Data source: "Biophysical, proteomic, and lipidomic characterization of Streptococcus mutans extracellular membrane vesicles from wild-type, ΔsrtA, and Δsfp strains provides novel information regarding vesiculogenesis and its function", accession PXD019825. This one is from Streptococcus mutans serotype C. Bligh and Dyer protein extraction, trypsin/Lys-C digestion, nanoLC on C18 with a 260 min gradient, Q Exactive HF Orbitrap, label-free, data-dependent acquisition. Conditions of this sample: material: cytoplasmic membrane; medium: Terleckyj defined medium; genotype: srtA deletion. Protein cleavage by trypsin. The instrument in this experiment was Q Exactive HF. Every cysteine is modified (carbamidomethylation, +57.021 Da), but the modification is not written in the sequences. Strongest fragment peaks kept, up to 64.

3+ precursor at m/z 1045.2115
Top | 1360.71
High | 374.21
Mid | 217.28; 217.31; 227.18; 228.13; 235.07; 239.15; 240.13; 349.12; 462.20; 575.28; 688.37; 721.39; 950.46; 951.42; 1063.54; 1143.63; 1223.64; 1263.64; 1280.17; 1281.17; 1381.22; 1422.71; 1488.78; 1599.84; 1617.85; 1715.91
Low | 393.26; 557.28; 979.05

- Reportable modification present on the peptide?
  Yes, the peptide carries oxidation on M3.

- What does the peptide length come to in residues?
  Its length is 27 residues.

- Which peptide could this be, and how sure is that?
  IIM[Oxidation]SNLCSEILQVQKPSLINDAQEFVK 99%

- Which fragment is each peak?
  y12 at 1360.71, b3 at 374.21, b2 at 227.18, y8 at 950.46, y15 at 1715.91, y21²⁺ at 1223.64, y9 at 1063.54, internal NL at 228.13, y22²⁺ at 1280.17, y14-NH3 at 1599.84, internal M[Oxidation]S at 235.07, b5 at 575.28, internal M[Oxidation]SN at 349.12, y6 at 721.39, b6 at 688.37, y20²⁺ at 1143.63, y11 at 1263.64, b5-H2O at 557.28, y17²⁺ at 979.05, y3 at 393.26

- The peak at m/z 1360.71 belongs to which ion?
  That peak, m/z 1360.71, is y12: the last 12 residues (PSLINDAQEFVK), charge 1+.

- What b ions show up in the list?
  b2, b3, b5 and b6.